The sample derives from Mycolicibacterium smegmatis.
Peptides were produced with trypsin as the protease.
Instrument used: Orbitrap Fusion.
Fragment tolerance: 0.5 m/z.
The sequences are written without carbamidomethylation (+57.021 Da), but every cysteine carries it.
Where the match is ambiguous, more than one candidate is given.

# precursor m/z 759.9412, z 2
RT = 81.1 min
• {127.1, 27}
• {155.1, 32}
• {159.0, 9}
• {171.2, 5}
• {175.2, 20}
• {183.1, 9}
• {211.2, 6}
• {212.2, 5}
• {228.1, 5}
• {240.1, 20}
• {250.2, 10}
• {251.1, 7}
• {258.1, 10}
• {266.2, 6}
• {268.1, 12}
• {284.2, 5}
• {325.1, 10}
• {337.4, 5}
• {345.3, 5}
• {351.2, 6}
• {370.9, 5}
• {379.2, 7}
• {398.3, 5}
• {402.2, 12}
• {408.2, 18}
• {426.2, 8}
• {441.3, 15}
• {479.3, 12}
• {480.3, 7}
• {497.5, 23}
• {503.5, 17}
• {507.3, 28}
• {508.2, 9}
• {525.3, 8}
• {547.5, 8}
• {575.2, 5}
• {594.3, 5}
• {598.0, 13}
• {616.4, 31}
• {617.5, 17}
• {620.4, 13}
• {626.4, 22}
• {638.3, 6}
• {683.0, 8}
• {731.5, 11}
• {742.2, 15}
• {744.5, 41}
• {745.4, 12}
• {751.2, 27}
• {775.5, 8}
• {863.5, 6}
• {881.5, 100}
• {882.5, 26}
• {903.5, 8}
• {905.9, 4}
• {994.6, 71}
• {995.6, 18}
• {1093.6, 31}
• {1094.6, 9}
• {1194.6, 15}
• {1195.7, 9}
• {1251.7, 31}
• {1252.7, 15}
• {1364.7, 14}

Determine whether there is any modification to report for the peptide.
No.

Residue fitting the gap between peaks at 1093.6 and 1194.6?
The gap equals 101.0 and corresponds to threonine (T), which has a residue mass of 101.0.

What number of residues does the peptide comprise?
Residues: 15.

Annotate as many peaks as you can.
175.2 [y1], 345.3 [y3], 402.2 [y4], 503.5 [y5], 616.4 [y6], 744.5 [y7], 881.5 [y8], 441.3 [y8++], 994.6 [y9], 1093.6 [y10], 547.5 [y10++], 1194.6 [y11], 598.0 [y11++], 1251.7 [y12], 626.4 [y12++], 1364.7 [y13], 683.0 [y13++], 731.5 [y14++], 155.1 [b2], 268.1 [b3], 325.1 [b4], 426.2 [b5], 525.3 [b6], 638.3 [b7], 775.5 [b8], 903.5 [b9], 863.5 [y8-H2O], 250.2 [b3-H2O], 408.2 [b5-H2O], 507.3 [b6-H2O], 620.4 [b7-H2O], 127.1 [a2], 240.1 [a3], 398.3 [a5], 751.2 [parent-H2O++], 508.2 [b6-H2O isotope], 745.4 [y7 isotope], 882.5 [y8 isotope], 995.6 [y9 isotope], 1094.6 [y10 isotope], 1195.7 [y11 isotope], 1252.7 [y12 isotope]

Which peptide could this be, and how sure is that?
  GPLGTVIHQLTGGLR, probability 0.99

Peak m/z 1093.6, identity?
The peak at m/z 1093.6 comes from y10, that is, the last 10 residues (VIHQLTGGLR), charge 1+.

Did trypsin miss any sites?
Zero missed sites.

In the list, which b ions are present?
b2, b3, b4, b5, b6, b7, b8 and b9.